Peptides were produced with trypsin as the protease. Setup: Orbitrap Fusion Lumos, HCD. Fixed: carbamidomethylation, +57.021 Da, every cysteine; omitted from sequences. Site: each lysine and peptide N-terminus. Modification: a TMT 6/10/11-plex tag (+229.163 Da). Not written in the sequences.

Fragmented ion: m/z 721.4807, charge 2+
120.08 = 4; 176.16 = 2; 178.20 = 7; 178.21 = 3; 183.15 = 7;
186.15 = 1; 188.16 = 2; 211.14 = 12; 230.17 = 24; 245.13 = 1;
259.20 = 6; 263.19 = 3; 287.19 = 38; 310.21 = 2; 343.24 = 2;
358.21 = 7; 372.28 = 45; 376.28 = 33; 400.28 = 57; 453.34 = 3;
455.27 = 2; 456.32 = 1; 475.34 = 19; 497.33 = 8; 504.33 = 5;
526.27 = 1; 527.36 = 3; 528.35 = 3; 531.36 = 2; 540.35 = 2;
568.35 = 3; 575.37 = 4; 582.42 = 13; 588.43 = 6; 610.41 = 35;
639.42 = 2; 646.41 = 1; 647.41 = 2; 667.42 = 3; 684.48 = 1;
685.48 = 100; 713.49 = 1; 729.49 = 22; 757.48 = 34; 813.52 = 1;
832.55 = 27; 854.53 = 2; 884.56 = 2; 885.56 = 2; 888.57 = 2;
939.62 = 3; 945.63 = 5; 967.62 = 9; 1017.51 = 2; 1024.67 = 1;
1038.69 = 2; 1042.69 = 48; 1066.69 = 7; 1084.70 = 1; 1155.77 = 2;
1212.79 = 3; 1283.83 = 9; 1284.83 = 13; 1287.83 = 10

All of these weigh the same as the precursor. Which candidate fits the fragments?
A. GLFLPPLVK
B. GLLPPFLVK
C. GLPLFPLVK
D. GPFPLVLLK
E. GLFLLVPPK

Best fit: C

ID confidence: secure
Assigned peaks:
120.08  immonium F
183.15  int. LP-CO
211.14  int. LP
230.17  intact tag
245.13  int. FP
259.20  a1+
287.19  b1+
310.21  int. PLV
343.24  y4++
358.21  int. PLF
372.28  a2+
376.28  y1+
400.28  b2+
455.27  int. PLFP
475.34  y2+
497.33  b3+
568.35  int. PLFPL
582.42  a4+
588.43  y3+
610.41  b4+
667.42  int. PLFPLV
685.48  y4+
729.49  a5+
757.48  b5+
832.55  y5+
854.53  b6+
939.62  a7+
945.63  y6+
967.62  b7+
1038.69  a8+
1042.69  y7+
1066.69  b8+
1155.77  y8+